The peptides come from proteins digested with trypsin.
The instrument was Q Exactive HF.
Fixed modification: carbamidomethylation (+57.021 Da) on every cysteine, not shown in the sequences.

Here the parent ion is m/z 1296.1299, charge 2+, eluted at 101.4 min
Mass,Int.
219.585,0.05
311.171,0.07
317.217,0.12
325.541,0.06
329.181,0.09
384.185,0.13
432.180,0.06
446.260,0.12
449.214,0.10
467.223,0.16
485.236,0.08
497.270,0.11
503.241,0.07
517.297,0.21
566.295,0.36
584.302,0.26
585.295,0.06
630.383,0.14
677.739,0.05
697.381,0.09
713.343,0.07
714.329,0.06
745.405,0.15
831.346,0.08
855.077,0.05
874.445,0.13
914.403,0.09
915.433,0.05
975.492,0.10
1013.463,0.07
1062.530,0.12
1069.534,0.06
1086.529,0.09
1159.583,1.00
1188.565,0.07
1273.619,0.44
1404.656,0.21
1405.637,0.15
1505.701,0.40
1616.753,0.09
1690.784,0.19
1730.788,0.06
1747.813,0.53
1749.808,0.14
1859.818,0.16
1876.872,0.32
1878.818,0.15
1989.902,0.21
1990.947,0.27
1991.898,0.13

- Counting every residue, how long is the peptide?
  26 amino acid residues.

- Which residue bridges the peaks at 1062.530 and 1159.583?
  The spacing of 97.053 matches proline (P), whose residue mass is 97.053.

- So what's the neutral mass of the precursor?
  2590.245 Da; that is (m/z − 1.00728) times 2.

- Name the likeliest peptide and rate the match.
  SIGASSVIEGGQTMNPSTEDIAEAVK, probability 99%

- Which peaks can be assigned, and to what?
  311.171 = b4-H2O | 317.217 = y3 | 329.181 = b4 | 446.260 = y4 | 485.236 = b6-H2O | 503.241 = b6 | 517.297 = y5 | 584.302 = b7-H2O | 630.383 = y6 | 697.381 = b8-H2O | 745.405 = y7 | 874.445 = y8 | 975.492 = y9 | 1062.530 = y10 | 1069.534 = b12-NH3 | 1086.529 = b12 | 1159.583 = y11 | 1273.619 = y12 | 1404.656 = y13 | 1505.701 = y14 | 1616.753 = b17 | 1690.784 = y16 | 1730.788 = y17-NH3 | 1747.813 = y17 | 1859.818 = y18-NH3 | 1876.872 = y18

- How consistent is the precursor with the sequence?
  Computed m/z 1296.1289, giving +0.8 ppm error.